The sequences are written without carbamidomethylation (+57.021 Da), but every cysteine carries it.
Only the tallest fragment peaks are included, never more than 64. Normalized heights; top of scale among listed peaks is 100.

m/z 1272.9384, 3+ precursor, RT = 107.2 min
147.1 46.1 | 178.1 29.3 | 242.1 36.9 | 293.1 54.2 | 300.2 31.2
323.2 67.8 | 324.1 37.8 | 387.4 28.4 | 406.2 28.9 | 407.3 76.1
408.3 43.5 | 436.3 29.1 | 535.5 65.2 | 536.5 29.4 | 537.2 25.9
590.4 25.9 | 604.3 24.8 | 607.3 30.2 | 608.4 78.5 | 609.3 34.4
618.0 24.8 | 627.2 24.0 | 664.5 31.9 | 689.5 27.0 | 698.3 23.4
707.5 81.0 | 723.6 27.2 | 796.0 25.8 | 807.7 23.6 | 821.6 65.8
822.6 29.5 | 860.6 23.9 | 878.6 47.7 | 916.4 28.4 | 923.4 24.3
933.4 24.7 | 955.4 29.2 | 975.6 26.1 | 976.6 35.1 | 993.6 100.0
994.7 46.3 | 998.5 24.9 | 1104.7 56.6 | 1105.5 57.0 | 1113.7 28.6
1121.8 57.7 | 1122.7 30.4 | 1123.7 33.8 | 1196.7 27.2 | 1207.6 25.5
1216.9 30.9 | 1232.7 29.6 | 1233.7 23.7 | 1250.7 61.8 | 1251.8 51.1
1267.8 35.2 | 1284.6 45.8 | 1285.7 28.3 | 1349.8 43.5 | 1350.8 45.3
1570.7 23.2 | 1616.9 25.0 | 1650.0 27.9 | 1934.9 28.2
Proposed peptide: ATPPQIVNGDQYCGDYELFVEAVEQN(deam)TLQEFLK, probability 85%
Mods: deamidation on N26
Molecular formula: C170H254N40O58S
Calculated mass: 3815.7876 Da
Precursor mass error: +1.5 ppm
Share of listed intensity explained: 47%
Backbone bonds with an ion: 10 of 32
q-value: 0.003
Observed mass: 3815.793 Da
Peak annotations:
y8 or b10: 993.6
b7: 707.5
b6: 608.4
y3: 407.3
b8: 821.6
y10: 1250.7
y9: 1121.8
y10 isotope: 1251.8
y7 or b9: 878.6
y1: 147.1
b23^2+ or b12: 1284.6
y11 isotope: 1350.8
y11: 1349.8
a3: 242.1
y8-17 or b10-17: 976.6
b6 isotope: 609.3
y5: 664.5
y9 isotope: 1122.7
y10-18: 1232.7
b8 isotope: 822.6
b7-18: 689.5
b10-18 or y8-18: 975.6
b6-18: 590.4
b15: 1616.9
b9-18 or y7-18: 860.6

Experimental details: Proteins were proteolysed with trypsin. Fragmentation was done with HCD. Fragment masses are of low resolution, good to about 0.5 m/z.